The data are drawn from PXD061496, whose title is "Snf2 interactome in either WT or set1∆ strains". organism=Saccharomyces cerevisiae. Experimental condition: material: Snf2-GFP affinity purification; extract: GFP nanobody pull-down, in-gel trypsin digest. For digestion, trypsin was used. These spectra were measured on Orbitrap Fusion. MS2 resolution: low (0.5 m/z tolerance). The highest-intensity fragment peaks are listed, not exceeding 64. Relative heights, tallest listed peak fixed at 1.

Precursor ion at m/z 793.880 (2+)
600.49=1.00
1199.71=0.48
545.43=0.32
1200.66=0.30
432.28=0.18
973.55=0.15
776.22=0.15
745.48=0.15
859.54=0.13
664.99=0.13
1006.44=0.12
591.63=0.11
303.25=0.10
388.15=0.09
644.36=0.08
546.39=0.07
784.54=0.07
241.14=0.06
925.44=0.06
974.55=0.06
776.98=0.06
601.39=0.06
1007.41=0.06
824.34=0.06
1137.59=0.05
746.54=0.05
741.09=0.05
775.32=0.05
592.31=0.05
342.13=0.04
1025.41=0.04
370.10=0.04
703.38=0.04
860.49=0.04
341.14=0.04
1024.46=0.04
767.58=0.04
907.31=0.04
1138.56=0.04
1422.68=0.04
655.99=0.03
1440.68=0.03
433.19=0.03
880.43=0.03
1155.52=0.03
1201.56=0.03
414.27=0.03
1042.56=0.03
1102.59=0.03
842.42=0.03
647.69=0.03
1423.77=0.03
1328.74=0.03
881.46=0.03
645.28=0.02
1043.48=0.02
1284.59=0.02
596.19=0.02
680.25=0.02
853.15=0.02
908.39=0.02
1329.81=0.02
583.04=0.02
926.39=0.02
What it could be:
#1 EEEPENNTVIEGVK (confidence 99%)
Modified residues: none | Elemental formula: C66H107N17O28 | Calculated monoisotopic mass: 1585.7471 Da | Bond coverage: 10 of 13 | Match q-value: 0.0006 | Stretches of unproven order: G12-K14
Fragment assignments:
600.49=1.00 [y11(2+)]
1199.71=0.48 [y11]
545.43=0.32 [y5]
1200.66=0.30 [y11 13C]
432.28=0.18 [y4]
973.55=0.15 [y9]
776.22=0.15 [unassigned]
745.48=0.15 [y7]
859.54=0.13 [y8]
664.99=0.13 [y12(2+)]
1006.44=0.12 [unassigned]
591.63=0.11 [y11-H2O(2+)]
303.25=0.10 [y3]
388.15=0.09 [b3]
644.36=0.08 [y6]
546.39=0.07 [y5 13C]
784.54=0.07 [unassigned]
241.14=0.06 [b2-H2O]
925.44=0.06 [b8-H2O]
974.55=0.06 [y9 13C]
776.98=0.06 [unassigned]
601.39=0.06 [unassigned]
1007.41=0.06 [unassigned]
824.34=0.06 [b7-H2O]
1137.59=0.05 [b10-H2O]
746.54=0.05 [y7 13C]
741.09=0.05 [unassigned]
775.32=0.05 [unassigned]
592.31=0.05 [unassigned]
342.13=0.04 [unassigned]
1025.41=0.04 [b9-NH3]
370.10=0.04 [b3-H2O]
703.38=0.04 [unassigned]
860.49=0.04 [y8 13C]
341.14=0.04 [unassigned]
1024.46=0.04 [b9-H2O]
767.58=0.04 [unassigned]
907.31=0.04 [unassigned]
1138.56=0.04 [unassigned]
1422.68=0.04 [b13-H2O]
655.99=0.03 [unassigned]
1440.68=0.03 [unassigned]
433.19=0.03 [y4 13C]
880.43=0.03 [unassigned]
1155.52=0.03 [b10]
1201.56=0.03 [unassigned]
414.27=0.03 [y4-H2O]
1042.56=0.03 [b9]
1102.59=0.03 [y10]
842.42=0.03 [unassigned]
647.69=0.03 [unassigned]
1423.77=0.03 [unassigned]
1328.74=0.03 [y12]
881.46=0.03 [unassigned]
645.28=0.02 [y6 13C]
1043.48=0.02 [unassigned]
1284.59=0.02 [b11]
596.19=0.02 [b5-H2O]
680.25=0.02 [unassigned]
853.15=0.02 [unassigned]
908.39=0.02 [unassigned]
1329.81=0.02 [y12 13C]
583.04=0.02 [unassigned]
926.39=0.02 [b8-NH3]